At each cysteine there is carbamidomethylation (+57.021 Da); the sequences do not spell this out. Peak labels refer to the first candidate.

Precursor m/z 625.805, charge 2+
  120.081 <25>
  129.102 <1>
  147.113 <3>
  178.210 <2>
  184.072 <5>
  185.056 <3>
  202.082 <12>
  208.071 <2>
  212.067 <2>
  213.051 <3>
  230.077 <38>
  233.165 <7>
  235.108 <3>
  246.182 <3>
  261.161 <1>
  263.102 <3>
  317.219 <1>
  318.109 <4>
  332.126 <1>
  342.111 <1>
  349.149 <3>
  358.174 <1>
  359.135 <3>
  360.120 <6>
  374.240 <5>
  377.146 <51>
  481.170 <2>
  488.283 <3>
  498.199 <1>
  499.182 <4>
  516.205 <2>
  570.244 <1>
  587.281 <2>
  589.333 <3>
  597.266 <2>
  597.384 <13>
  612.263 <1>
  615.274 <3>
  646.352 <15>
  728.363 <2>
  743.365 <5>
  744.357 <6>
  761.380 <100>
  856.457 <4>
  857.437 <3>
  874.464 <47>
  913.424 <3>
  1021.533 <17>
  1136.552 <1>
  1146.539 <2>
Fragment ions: 147.113 (y1), 246.182 (y2), 317.219 (y3), 374.240 (y4), 488.283 (y5), 589.333 (y6), 646.352 (y7), 761.380 (y8), 874.464 (y9), 1021.533 (y10), 1136.552 (y11), 230.077 (b2), 377.146 (b3), 129.102 (y1-18), 743.365 (y8-18), 744.357 (y8-17), 856.457 (y9-18), 857.437 (y9-17), 212.067 (b2-18), 213.051 (b2-17), 359.135 (b3-18), 360.120 (b3-17), 202.082 (a2), 349.149 (a3), 233.165 (internal-FL-28), 235.108 (internal-DF-28), 261.161 (internal-FL), 263.102 (internal-DF), 120.081 (imm. F)
Best match: NDFLN[Deamidated]GTNGAVK
Conf.: 0.99
Modified residues: deamidation on N5
Chemical formula: C53H83N15O20
Explained intensity: 86%
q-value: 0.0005
Stretches of unproven order: none

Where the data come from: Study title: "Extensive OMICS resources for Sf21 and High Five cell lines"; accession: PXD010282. The study's record names Spodoptera frugiperda and Trichoplusia ni. Sample conditions: strain: High Five; material: cells; extract: tryptic peptides, high pH reversed-phase prefractionated; method: MaxQuant Andromeda peak list, HCD FTMS. The digesting enzyme was trypsin. Note that fragments of known charge are reported as if singly charged.